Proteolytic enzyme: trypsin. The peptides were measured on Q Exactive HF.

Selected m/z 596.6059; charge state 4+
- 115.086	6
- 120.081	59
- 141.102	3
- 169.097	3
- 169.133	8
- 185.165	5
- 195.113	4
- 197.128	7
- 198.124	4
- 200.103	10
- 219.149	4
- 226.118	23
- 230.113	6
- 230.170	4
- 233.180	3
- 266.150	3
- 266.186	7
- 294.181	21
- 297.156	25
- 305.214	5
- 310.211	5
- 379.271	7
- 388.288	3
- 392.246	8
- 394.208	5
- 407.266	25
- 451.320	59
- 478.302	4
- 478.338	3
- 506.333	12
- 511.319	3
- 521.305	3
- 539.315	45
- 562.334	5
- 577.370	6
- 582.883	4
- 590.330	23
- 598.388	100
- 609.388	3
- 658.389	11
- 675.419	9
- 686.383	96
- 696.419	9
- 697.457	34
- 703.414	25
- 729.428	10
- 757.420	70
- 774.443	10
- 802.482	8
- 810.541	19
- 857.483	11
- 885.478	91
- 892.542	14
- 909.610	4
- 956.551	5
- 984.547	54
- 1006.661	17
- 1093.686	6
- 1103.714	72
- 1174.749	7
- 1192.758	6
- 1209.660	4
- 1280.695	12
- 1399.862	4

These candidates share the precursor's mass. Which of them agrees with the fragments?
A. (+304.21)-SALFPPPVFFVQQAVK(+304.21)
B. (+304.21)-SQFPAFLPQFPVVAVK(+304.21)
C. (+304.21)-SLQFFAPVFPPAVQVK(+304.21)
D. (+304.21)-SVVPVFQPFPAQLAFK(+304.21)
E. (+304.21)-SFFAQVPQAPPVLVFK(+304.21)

Final answer: E, (+304.21)-SFFAQVPQAPPVLVFK(+304.21). Matched b and y ion counts: 3 for A, 2 for B, 3 for C, 3 for D and 17 for E.

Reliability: 99%
What each peak is:
ion	m/z
immonium F	120.081
internal AP-CO	141.102
internal AP	169.097
internal VP-CO	169.133
internal PP	195.113
internal VP	197.128
internal PQ-CO	198.124
internal AQ	200.103
internal PQ	226.118
internal APP	266.150
internal PPV	294.181
internal PQA	297.156
whole tag	305.214
internal PVL	310.211
b1	392.246
internal PQAP	394.208
internal PPVL	407.266
y1	451.320
internal PPVLV	506.333
a2	511.319
b2-H2O	521.305
b2	539.315
internal PQAPPV	590.330
y2	598.388
a3	658.389
b3	686.383
y3	697.457
a4	729.428
b4	757.420
y4	810.541
a5	857.483
b5	885.478
y5	909.610
a6	956.551
b6	984.547
y6	1006.661
y7	1103.714
y8	1174.749
b8	1209.660
b9	1280.695
y10	1399.862